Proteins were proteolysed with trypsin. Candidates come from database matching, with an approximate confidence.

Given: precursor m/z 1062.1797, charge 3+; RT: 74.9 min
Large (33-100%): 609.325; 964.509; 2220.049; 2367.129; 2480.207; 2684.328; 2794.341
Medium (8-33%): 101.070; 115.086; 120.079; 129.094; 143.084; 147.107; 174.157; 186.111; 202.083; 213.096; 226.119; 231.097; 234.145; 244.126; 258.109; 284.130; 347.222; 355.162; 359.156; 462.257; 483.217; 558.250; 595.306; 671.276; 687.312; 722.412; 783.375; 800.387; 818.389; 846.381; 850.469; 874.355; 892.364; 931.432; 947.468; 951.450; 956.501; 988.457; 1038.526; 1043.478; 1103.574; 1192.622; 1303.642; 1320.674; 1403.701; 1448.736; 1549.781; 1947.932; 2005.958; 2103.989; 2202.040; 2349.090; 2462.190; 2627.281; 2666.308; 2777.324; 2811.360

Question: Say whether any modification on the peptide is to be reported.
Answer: No, nothing to report.

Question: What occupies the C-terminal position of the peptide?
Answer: It is lysine (K).

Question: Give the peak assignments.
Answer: 234.145 = y2 +SK | 347.222 = y3 +L | 462.257 = y4 +D | 609.325 = y5 +F | 722.412 = y6 +L | 850.469 = y7 +Q | 964.509 = y8 +N | 1192.622 = y10 +EV | 1320.674 = y11 +Q | 1448.736 = y12 +Q | 1549.781 = y13 +T | 2005.958 = y17 | 2220.049 = y19 +VD | 2367.129 = y20 +F | 2480.207 = y21 +L | 2627.281 = y22 +F | 2684.328 = y23 +G | 143.084 = b2 +AA | 244.126 = b3 +T | 558.250 = b6 +EQG | 1303.642 = y11-17 | 2103.989 = y18-17 | 2202.040 = y19-18 | 2349.090 = y20-18 | 2462.190 = y21-18 | 2666.308 = y23-18 | 2794.341 = y24-18 | 226.119 = b3-18 | 355.162 = b4-18 | 483.217 = b5-18 | 687.312 = b7-18 | 800.387 = b8-18 | 947.468 = b9-18 | 988.457 = b18-17^2 | 115.086 = a2 | 231.097 = internal-TE | 258.109 = internal-EQ | 359.156 = internal-TEQ | 101.070 = imm Q | 120.079 = imm F

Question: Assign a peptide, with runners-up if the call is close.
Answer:
- AATEQGFLFVDGHDFTQQEVNQLFDLSK (99%)

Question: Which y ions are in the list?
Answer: y2, y3, y4, y5, y6, y7, y8, y10, y11, y12, y13, y17, y19, y20, y21, y22 and y23.

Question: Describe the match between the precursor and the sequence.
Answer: With a calculated m/z of 1062.1789, the error comes to +0.7 ppm.

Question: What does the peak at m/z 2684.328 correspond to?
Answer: What appears at m/z 2684.328 is y23, namely the last 23 residues (GFLFVDGHDFTQQEVNQLFDLSK), charge 1+.

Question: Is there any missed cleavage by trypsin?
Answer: Missed cleavages: none.